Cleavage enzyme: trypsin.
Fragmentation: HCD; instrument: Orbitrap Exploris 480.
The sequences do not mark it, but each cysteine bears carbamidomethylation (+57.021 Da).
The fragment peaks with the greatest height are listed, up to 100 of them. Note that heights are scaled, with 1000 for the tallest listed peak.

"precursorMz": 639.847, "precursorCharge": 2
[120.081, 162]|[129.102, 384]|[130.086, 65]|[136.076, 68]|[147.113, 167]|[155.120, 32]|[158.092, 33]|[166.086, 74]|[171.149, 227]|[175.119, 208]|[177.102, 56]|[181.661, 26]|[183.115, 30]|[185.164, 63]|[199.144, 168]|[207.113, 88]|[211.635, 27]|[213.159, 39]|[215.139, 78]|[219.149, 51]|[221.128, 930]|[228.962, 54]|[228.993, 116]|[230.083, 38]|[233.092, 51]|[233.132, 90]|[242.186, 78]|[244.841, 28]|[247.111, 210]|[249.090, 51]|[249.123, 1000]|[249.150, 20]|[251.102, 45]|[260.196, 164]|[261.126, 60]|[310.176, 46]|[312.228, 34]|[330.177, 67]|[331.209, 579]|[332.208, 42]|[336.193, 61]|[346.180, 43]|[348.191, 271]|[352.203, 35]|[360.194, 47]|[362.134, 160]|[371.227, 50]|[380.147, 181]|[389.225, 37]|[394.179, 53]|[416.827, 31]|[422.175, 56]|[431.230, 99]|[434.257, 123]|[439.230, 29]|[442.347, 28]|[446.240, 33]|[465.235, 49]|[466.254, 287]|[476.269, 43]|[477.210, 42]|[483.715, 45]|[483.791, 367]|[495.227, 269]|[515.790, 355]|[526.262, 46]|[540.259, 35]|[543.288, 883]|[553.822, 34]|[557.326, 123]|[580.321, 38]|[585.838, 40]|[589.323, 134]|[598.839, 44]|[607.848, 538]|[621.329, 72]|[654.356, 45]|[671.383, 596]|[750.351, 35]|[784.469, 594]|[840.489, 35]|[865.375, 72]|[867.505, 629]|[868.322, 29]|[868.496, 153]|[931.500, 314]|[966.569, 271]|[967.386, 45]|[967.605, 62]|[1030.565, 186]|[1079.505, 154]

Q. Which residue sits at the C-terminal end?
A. Arginine, written R.

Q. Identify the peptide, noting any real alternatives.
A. TFVM(ox)IKPDGVR
Confidence in the match: 99%

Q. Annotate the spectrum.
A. Imm-F (120.081), y1-NH3 (158.092), y1 (175.119), a2 (221.128), int M(ox)I-CO (233.132), int IK (242.186), int VM(ox) (247.111), b2 (249.123), int M(ox)I (261.126), b3-H2O (330.177), y3 (331.209), y6++ (336.193), b3 (348.191), b6-NH3++ (360.194), int M(ox)IK (389.225), int FVM(ox) (394.179), b4-CH4SO (431.230), y8-CH4SO++ (434.257), y4 (446.240), y8++ (466.254), b4-H2O (477.210), y9-CH4SO++ (483.791), b4 (495.227), y9++ (515.790), y5-NH3 (526.262), y5 (543.288), y10-CH4SO++ (557.326), y10-H2O++ (580.321), y10++ (589.323), prec-CH4SO++ (607.848), y6-NH3 (654.356), y6 (671.383), y7 (784.469), y8-CH4SO (867.505), y8 (931.500), y9-CH4SO (966.569), y9 (1030.565)

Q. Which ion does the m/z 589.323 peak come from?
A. The peak at m/z 589.323 comes from y10++, that is, the last 10 residues (FVMIKPDGVR), charge 2+.

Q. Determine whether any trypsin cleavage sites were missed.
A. No missed sites.

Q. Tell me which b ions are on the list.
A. b2, b3 and b4.